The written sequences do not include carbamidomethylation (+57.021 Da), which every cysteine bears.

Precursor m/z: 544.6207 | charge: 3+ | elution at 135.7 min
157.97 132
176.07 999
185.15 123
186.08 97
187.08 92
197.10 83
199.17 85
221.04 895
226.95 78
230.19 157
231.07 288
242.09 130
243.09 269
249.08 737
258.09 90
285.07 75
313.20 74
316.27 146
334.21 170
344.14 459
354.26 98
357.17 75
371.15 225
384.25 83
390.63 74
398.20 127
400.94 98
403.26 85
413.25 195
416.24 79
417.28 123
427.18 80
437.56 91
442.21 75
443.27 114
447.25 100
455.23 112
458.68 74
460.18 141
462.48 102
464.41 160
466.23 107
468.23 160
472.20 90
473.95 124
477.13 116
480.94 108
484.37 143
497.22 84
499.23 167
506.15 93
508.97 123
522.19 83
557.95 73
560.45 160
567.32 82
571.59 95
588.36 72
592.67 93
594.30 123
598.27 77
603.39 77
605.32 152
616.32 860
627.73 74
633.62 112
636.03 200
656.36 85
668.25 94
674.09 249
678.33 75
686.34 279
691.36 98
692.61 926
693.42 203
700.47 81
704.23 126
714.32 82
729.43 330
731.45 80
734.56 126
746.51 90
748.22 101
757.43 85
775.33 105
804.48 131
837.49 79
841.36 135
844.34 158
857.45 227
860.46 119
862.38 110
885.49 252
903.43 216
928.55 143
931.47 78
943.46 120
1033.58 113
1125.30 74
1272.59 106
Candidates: {"FTLENVAQIASSSHK": 0.99}
Mass error: +5.4 ppm; Intensity explained: 41%; Protein match: Cytoplasmic translation machinery associated protein, putative (CGC20_30670, A0A3S5H6H9); Position in protein: 11-25; Species: Leishmania donovani; Measured neutral mass: 1630.840 Da
Fragment ions: 221.04 -> a2, 231.07 -> b2-H2O, 249.08 -> b2, 334.21 -> a3, 344.14 -> b3-H2O, 371.15 -> y3, 443.27 -> b8-H2O 2+, 508.97 -> b9 2+, 571.59 -> y11 2+, 598.27 -> y6-H2O, 605.32 -> b5, 616.32 -> y6, 636.03 -> y12 2+, 686.34 -> b6-H2O, 692.61 -> y13 2+, 729.43 -> y7, 757.43 -> b7-H2O, 775.33 -> b7, 857.45 -> y8, 903.43 -> b8, 928.55 -> y9

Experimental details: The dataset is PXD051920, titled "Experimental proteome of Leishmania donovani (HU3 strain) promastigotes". This sample is of Leishmania donovani origin. Deep proteome profiling of Leishmania donovani HU3 promastigotes used for proteogenomic re-annotation of the genome, including new protein-coding genes, N-terminal extensions and post-translational modifications. A single cultured sample was digested by different procedures (S-Trap or in-gel, trypsin or chymotrypsin) and analysed by LC-MS/MS; there are no experimental groups. Recorded for this sample: strain: HU3; material: promastigote cells; time: mid-logarithmic growth phase; medium: RPMI with 10% fetal bovine serum and hemin. The proteins were cleaved with trypsin. Source instrument: LTQ Orbitrap Velos. Fragment tolerance: 0.5 m/z.